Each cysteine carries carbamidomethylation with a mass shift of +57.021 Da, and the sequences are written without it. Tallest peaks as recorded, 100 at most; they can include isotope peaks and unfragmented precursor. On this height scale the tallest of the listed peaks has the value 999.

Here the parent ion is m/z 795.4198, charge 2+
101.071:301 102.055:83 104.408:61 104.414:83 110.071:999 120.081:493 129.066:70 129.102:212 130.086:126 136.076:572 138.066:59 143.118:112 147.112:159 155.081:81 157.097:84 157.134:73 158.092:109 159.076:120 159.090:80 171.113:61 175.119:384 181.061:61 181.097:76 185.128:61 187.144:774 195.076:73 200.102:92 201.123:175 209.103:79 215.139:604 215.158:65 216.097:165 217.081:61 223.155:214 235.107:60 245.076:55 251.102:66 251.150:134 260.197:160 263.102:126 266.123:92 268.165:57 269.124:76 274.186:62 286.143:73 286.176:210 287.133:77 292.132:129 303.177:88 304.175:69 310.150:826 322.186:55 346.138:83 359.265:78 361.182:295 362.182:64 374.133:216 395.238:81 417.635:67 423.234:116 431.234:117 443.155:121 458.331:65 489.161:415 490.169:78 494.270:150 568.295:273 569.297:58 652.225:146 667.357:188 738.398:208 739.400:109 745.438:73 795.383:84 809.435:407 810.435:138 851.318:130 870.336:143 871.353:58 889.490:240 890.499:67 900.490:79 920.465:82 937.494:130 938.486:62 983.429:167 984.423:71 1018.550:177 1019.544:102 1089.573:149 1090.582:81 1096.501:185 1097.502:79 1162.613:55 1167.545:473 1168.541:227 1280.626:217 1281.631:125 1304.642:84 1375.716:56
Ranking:
1) TLASQAEGSTADVVLK	0.99
Mods: none; Chemical formula: C67H116N18O26; Theoretical neutral mass: 1588.8308 Da; Precursor mass error: -3.6 ppm; Order taken from the database: T1-L2, S4-Q5, G8-S9, T10-D12
Labelled peaks: a2 (187.144), b2 (215.139), Q immonium (101.071), y9 (889.490), y1-H2O (129.102), b3 (286.176), y10 (1018.550), y2 (260.197), y1 (147.112), y11 (1089.573), y1-NH3 (130.086), y13 (1304.642), E immonium (102.055), y11 isotope (1090.582), y3 (359.265), y7 (745.438), y9 isotope (890.499), y4 (458.331), b3-H2O (268.165), y14 (1375.716)
Probably mixed in: TAHIALLCYADGER, 2+, precursor 795.39. Ions: y1 (175.119), b3 (310.150), y3 (361.182), b4 (423.234), b5 (494.270), y7 (870.336), y8 (983.429), y9 (1096.501), y10 (1167.545), y11 (1280.626)

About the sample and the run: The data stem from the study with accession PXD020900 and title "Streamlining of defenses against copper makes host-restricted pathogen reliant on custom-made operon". The sample comes from Bordetella bronchiseptica. The study examines how Bordetella species cope with copper excess. Bacteria grown in Stainer-Scholte medium with or without 2 mM CuSO4 were analysed by shotgun proteomics of soluble and insoluble fractions to find copper-induced proteins. The sample: material: cells; medium: Stainer-Scholte medium. Cleavage enzyme: trypsin. Instrument used: Q Exactive.